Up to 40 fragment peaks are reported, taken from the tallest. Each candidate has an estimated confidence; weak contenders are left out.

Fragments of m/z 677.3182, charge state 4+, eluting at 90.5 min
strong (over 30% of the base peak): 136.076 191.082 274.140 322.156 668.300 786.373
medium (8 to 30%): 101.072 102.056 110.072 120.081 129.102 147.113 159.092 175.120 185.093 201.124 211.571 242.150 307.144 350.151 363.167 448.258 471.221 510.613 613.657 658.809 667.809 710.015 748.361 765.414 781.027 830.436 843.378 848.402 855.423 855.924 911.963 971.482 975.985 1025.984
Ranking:
1. YWNDC(cam)EPPDSRRPSEIVIGQC(cam)K | 0.90
Modifications: carbamidomethylation on C5 and carbamidomethylation on C21; Chemical formula: C115H176N34O38S2; Mass error: +4.1 ppm; Source protein: Histidine-rich glycoprotein (HRG, P04196); Organism: Homo sapiens; Stretches of unproven order: C5-E6, P7-D9, S10-I16, V17-Q20
Matched peaks: 147.113 (y1); 307.144 (y2); 765.414 (y13 2+); 510.613 (y13 3+); 613.657 (y16 3+); 710.015 (y18 3+); 748.361 (y19 3+); 786.373 (y20 3+); 848.402 (y21 3+); 350.151 (b2); 668.300 (b16 3+); 129.102 (y1-H2O); 975.985 (y17-NH3 2+); 322.156 (a2); 185.093 (internal PS); 101.072 (imm(Q)); 102.056 (imm(E)); 136.076 (imm(Y)); 159.092 (imm(W))

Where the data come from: Source species: Homo sapiens. The sample: material: stimulated saliva; extract: LysC and trypsin digest; method: nano-LC C18 reversed phase, Q Exactive HF, top12 DDA HCD. Proteins were subjected to digestion with trypsin. Peptides were fragmented with HCD.